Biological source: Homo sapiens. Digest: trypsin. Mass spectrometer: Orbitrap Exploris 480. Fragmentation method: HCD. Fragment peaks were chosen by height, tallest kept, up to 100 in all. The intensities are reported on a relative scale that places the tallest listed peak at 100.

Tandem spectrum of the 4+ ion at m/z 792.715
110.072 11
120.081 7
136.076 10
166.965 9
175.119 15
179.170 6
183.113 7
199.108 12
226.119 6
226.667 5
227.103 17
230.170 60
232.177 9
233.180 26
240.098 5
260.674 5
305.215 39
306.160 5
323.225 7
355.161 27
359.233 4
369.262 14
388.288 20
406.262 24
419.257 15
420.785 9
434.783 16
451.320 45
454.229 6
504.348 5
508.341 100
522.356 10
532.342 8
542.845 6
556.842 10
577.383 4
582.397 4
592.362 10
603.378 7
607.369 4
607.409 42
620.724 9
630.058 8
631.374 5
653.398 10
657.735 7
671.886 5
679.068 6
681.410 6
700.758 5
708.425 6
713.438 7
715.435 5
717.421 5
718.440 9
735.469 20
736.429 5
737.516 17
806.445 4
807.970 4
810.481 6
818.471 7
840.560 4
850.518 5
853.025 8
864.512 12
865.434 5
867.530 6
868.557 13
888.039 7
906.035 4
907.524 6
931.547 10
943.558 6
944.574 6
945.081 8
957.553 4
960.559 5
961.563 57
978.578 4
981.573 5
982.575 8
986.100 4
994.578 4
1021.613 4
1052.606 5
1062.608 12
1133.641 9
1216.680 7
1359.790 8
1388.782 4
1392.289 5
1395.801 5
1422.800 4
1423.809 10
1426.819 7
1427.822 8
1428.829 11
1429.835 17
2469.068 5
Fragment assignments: 451.320 is y1 +K[+304.2071] | 508.341 is y2 +G | 607.409 is y3 +V | 735.469 is y4 +Q | 864.512 is y5 +E | 961.563 is y6 +P | 1062.608 is y7 +T | 1133.641 is y8 +A | 737.516 is b1 +[+304.2071]-K[+304.2071] | 369.262 is b1^2 | 868.557 is b2 +M | 434.783 is b2^2 | 556.842 is b4^2 +PF | 607.369 is b5^2 +T | 671.886 is b6^2 +E | 888.039 is b7^2 +K[+304.2071] | 592.362 is b7^3 | 944.574 is b8^2 +I | 630.058 is b8^3 | 679.068 is b9^3 +M[+15.9949] | 736.429 is b11^3 +AT | 718.440 is y4-NH3 | 943.558 is y6-H2O | 1216.680 is y9-CH4SO | 840.560 is a2 | 355.161 is internal PEQ | 454.229 is internal PEQV | 907.524 is internal PFTEK[+304.2071] | 120.081 is immonium F | 305.215 is intact tag | 945.081 is b8^2+i
Leading candidate: [+304.2071]-K[+304.2071]MPFTEK[+304.2071]IM[+15.9949]ATPEQVGK[+304.2071] 99%
Modifications: a TMTpro tag on the N-terminus, a TMTpro tag on K1, a TMTpro tag on K7, oxidation on M9 and a TMTpro tag on K17
Molecular formula: C118[13C]28H243N25[15N]8O38S2
Calculated monoisotopic mass: 3166.8240 Da
Share of listed intensity explained: 48%
Protein: X-ray repair cross-complementing protein 6 (XRCC6, P12956)
Measured neutral mass: 3166.831 Da
Stretches of unproven order: P3-F4